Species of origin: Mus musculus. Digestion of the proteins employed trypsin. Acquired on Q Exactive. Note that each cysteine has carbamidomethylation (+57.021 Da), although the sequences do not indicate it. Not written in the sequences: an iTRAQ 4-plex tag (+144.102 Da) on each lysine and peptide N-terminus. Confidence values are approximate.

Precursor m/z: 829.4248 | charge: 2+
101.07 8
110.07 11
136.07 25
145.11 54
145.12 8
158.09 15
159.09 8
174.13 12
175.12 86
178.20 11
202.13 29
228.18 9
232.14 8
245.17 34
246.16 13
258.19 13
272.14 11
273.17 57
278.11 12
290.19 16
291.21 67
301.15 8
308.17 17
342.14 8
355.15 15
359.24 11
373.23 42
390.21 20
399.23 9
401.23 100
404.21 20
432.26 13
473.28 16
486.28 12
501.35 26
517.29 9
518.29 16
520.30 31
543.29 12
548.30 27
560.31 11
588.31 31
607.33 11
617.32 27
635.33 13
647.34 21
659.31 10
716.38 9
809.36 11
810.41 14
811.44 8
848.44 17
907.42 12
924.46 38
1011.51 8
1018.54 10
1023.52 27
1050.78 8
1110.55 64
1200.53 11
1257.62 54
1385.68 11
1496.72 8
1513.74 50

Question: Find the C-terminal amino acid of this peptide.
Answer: R = arginine.

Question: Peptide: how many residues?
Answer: Its length is 14 residues.

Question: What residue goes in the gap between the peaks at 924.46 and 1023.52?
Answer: That is a gap of 99.06, so it matches valine (V) (residue mass 99.07).

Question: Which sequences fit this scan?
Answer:
- GAQFSVNYSQGSLR (99%)

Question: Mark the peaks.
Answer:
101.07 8 Imm-Q
110.07 11 none
136.07 25 Imm-Y
145.11 54 whole tag
145.12 8 none
158.09 15 y1-17
159.09 8 none
174.13 12 a1
175.12 86 y1
178.20 11 none
202.13 29 b1
228.18 9 none
232.14 8 none
245.17 34 a2
246.16 13 none
258.19 13 none
272.14 11 none
273.17 57 b2
278.11 12 int NY
290.19 16 none
291.21 67 none
301.15 8 int SVN
308.17 17 none
342.14 8 none
355.15 15 none
359.24 11 none
373.23 42 a3
390.21 20 none
399.23 9 none
401.23 100 b3
404.21 20 none
432.26 13 y4
473.28 16 none
486.28 12 none
501.35 26 none
517.29 9 none
518.29 16 none
520.30 31 a4
543.29 12 y5-17
548.30 27 b4
560.31 11 y5
588.31 31 none
607.33 11 a5
617.32 27 b5-18
635.33 13 b5
647.34 21 y6
659.31 10 none
716.38 9 b6-18
809.36 11 none
810.41 14 y7
811.44 8 none
848.44 17 b7
907.42 12 y8-17
924.46 38 y8
1011.51 8 b8
1018.54 10 none
1023.52 27 y9
1050.78 8 none
1110.55 64 y10
1200.53 11 none
1257.62 54 y11
1385.68 11 y12
1496.72 8 none
1513.74 50 none

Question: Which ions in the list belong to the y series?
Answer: y1, y4, y5, y6, y7, y8, y9, y10, y11 and y12.

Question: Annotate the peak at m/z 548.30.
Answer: m/z 548.30 is identified as b4, representing the first 4 residues (GAQF), charge 1+.